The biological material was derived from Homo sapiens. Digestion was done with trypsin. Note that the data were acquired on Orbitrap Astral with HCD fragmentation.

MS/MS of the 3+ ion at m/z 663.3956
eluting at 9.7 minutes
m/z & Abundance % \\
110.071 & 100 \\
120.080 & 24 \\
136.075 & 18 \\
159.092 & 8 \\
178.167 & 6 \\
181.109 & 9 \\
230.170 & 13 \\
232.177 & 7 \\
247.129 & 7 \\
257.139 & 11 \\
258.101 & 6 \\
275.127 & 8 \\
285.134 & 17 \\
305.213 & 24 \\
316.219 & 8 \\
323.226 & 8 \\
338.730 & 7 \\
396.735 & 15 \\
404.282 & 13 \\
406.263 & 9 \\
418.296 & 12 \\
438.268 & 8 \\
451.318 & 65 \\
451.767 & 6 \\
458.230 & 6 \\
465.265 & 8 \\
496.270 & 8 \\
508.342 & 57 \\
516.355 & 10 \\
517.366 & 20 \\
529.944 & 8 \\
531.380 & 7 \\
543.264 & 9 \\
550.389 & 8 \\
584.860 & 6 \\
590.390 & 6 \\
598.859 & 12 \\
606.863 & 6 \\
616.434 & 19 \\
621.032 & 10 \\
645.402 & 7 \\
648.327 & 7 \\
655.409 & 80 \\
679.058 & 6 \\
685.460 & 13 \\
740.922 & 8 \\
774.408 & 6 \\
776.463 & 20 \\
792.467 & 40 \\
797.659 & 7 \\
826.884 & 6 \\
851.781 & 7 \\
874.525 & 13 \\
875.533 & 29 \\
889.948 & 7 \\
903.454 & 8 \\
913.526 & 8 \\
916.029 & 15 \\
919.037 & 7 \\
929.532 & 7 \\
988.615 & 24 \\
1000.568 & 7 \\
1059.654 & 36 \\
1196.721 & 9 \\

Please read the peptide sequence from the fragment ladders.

With a charge of 3+, the precursor at m/z 663.3956 amounts to 1987.165 Da as a neutral molecule.

y series, C-terminal end first, starting from the mass of water plus a proton (19.018):
y1 451.318: +432.300 = K(+304.21)
y2 508.342: +57.024 = G
y3 655.409: +147.067 = F
y4 792.467: +137.058 = H
y5 929.532: +137.065 = H
y6 1000.568: +71.036 = A
Gap from the last y ion to MH+: 987.60 = a gap (residues unknown)

b ladder, read from the N-terminal end, beginning with a proton (1.007):
b1 404.282: +403.275 = V with the terminal +304.21
b2 517.366: +113.084 = L/I
b3 616.434: +99.068 = V
b4 776.463: +160.029 = C(+57.02)
b5 875.533: +99.070 = V
b6 988.615: +113.082 = L/I
b7 1059.654: +71.039 = A
b8 1196.721: +137.067 = H

The matched sequence, (tmtpro)-VLVC(cam)VLAHHFGK(tmtpro), has a theoretical mass of 1987.169 Da. Note that the steps do not separate L from I.

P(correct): 0.99
Assignments:
y(1) +K(tmtpro)	451.318
y(2) +G	508.342
y(3) +F	655.409
y(4) +H	792.467
y(4)^2	396.735
y(5) +H	929.532
y(5)^2	465.265
y(6) +A	1000.568
y(8)^2 +VL	606.863
b(1) +(tmtpro)-V	404.282
b(2) +L	517.366
b(3) +V	616.434
b(4) +C(cam)	776.463
b(5) +V	875.533
b(6) +L	988.615
b(7) +A	1059.654
b(8) +H	1196.721
b(8)^2	598.859
b(10)^2 +HF	740.922
internal HH-CO	247.129
internal HF-CO	257.139
internal HH	275.127
internal HF	285.134
imm. H	110.071
imm. F	120.080
cleaved tag	305.213